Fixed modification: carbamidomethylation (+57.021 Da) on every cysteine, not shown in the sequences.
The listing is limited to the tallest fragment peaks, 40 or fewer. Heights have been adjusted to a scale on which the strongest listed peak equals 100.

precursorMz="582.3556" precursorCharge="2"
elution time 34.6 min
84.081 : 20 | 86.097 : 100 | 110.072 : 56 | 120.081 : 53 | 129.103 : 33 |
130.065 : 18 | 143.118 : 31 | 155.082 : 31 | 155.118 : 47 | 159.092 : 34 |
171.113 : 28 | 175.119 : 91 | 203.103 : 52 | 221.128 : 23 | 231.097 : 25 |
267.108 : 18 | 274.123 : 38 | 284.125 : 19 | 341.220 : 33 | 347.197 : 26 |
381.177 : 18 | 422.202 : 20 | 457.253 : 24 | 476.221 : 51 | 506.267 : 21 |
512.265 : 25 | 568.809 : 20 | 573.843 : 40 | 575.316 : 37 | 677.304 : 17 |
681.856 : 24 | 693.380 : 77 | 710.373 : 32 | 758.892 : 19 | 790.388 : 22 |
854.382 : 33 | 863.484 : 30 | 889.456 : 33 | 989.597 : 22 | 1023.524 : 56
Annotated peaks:
imm L/I 86.10
a2 143.12
b2 171.11
y1 175.12
b4 341.22
y6-17^2+ 347.20
y4 457.25
p-17^2+ 573.84
y6-17 693.38
y8-17 863.48
b10 989.60
Sequence: GLLGLPRPANR
P(correct): 90%
Next best: n/a
Modified residues: none | Molecular formula: C51H90N18O13 | Intensity explained: 36% | Taxon: Frankia alni | Order not shown by the fragments: G1-L2, L3-G4, L5-R7, P8-N10

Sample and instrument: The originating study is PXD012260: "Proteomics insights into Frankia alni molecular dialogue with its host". The biological material was derived from Frankia alni ACN14a. Sample conditions: strain: ACN14a. Enzyme used for proteolysis: trypsin. Recorded on Q Exactive.